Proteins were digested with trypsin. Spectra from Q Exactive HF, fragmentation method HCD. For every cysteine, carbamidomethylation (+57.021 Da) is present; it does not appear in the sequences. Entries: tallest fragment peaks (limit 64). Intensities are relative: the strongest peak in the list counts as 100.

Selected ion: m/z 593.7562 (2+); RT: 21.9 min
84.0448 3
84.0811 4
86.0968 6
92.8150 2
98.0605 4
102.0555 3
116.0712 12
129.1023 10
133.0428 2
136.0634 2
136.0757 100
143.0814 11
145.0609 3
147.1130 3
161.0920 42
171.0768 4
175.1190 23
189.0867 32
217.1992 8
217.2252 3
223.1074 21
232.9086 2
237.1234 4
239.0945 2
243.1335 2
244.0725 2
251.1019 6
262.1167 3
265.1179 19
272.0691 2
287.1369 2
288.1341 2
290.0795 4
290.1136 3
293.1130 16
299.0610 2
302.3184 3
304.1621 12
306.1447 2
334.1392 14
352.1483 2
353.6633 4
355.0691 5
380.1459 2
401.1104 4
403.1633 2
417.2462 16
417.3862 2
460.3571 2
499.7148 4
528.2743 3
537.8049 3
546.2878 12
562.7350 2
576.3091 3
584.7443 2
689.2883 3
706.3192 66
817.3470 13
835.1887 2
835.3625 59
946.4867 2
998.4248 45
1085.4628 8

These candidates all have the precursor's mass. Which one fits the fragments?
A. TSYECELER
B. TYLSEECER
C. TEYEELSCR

TSYECELER (A).

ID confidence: confident, 99%
Ions assigned:
84.0448	E-H2O immonium
86.0968	L/I immonium
102.0555	E immonium
133.0428	C(cam) immonium
136.0757	Y immonium
161.0920	a2
171.0768	b2-H2O
175.1190	y1
189.0867	b2
223.1074	internal-SY-CO
243.1335	internal-EL
251.1019	internal-SY
265.1179	internal-YE-CO
272.0691	internal-EC-H2O
287.1369	y2-NH3
290.0795	internal-EC
293.1130	internal-YE
304.1621	y2
334.1392	b3-H2O
352.1483	b3
353.6633	y5^2
380.1459	internal-SYE
403.1633	internal-CEL
417.2462	y3
499.7148	y7^2
528.2743	y4-H2O
546.2878	y4
689.2883	y5-NH3
706.3192	y5
817.3470	y6-H2O
835.3625	y6
998.4248	y7
1085.4628	y8